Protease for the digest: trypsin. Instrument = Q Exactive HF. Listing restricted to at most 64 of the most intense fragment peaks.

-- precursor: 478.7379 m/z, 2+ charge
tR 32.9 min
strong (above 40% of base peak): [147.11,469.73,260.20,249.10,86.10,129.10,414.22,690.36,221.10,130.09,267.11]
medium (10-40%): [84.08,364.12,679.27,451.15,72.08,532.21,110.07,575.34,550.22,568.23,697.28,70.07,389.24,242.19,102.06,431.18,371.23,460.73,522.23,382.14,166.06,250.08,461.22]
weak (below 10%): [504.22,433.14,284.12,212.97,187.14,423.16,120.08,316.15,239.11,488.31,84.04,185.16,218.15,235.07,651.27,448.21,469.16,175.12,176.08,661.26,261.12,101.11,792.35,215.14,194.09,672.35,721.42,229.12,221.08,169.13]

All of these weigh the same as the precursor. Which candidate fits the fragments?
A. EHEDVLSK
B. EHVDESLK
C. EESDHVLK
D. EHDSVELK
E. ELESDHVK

D.

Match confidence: very high, 99%
Fragment matches: y1 +K at 147.11, y2 +L at 260.20, y3 +E at 389.24, y4 +V at 488.31, y5 +S at 575.34, y6 +D at 690.36, y7^2 +H at 414.22, b2 +EH at 267.11, b3 +D at 382.14, b4 +S at 469.16, b5 +V at 568.23, b6 +E at 697.28, y1-H2O at 129.10, y1-NH3 at 130.09, y2-H2O at 242.19, y3-H2O at 371.23, y6-H2O at 672.35, b2-H2O at 249.10, b3-H2O at 364.12, b4-H2O at 451.15, b5-H2O at 550.22, b6-H2O at 679.27, b7-H2O at 792.35, a1 at 102.06, a2 at 239.11, precursor-H2O^2 at 469.73, internal VE at 229.12, internal SVE at 316.15, internal DSVE at 431.18, Imm-V at 72.08, Imm-E-H2O at 84.04, Imm-K-NH3 at 84.08, Imm-L/I at 86.10, Imm-K at 101.11, Imm-H at 110.07